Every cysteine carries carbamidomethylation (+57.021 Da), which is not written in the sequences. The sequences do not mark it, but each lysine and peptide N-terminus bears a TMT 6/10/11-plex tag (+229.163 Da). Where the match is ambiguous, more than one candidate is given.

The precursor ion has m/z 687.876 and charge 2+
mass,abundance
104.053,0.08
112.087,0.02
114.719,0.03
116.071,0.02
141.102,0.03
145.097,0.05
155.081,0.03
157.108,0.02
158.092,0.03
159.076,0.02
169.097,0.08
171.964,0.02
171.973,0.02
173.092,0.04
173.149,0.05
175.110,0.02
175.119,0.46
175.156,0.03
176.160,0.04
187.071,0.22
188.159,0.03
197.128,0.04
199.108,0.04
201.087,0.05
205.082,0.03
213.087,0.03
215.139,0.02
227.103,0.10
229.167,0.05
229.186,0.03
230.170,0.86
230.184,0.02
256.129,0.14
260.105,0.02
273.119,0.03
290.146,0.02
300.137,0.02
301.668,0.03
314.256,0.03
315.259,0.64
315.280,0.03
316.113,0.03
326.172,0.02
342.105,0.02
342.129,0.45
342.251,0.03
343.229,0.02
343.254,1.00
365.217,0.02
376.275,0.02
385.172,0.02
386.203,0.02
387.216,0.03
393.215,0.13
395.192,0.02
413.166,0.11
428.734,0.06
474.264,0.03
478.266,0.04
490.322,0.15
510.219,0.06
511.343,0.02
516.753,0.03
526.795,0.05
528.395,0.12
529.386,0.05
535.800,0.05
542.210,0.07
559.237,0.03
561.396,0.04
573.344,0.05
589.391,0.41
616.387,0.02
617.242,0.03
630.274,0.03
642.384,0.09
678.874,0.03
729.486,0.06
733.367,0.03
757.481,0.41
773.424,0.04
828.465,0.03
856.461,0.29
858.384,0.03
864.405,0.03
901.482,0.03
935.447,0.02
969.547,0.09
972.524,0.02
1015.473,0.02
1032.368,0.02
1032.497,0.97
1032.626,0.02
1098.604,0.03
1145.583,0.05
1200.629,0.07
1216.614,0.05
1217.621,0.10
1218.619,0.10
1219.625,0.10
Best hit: IPAMMQALDR
Reliability: 0.99
Mods: only the fixed ones | Elemental formula: C56[13C]4H104N15[15N]O16S2 | Explained intensity: 49% | Source protein: FAD-binding protein (DQK91_10490, A0A6P1ZFW2) | Protein positions: 349-358 | Observed mass: 1373.737 Da | Order not fixed by the main ion series: none
Labelled peaks: b(1) at 343.254, y(9) at 1032.497, cleaved tag at 230.170, a(1) at 315.259, y(1) at 175.119, b(4) at 642.384, immonium M at 104.053, b(9) at 1200.629, b(5) at 773.424, y(7) at 864.405, b(6) at 901.482, y(2)-NH3 at 273.119, y(9)²⁺ at 516.753, y(6) at 733.367, y(1)-NH3 at 158.092, int. PAMMQA at 630.274, parent-H2O²⁺ at 678.874, int. PAMMQ at 559.237, y(5)²⁺ at 301.668, y(4) at 474.264, y(9)-NH3 at 1015.473, immonium R-NH3 at 112.087, y(8) at 935.447, y(3)-NH3 at 386.203, b(7) at 972.524, int. PAM at 300.137, y(1)-H2O at 157.108, b(3) at 511.343, y(2) at 290.146

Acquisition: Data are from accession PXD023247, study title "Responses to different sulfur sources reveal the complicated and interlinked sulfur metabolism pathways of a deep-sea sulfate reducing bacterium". Sample source (organism): Oceanidesulfovibrio marinus. Protease: trypsin. Tandem mass spectra were obtained on Q Exactive Plus by means of HCD fragmentation.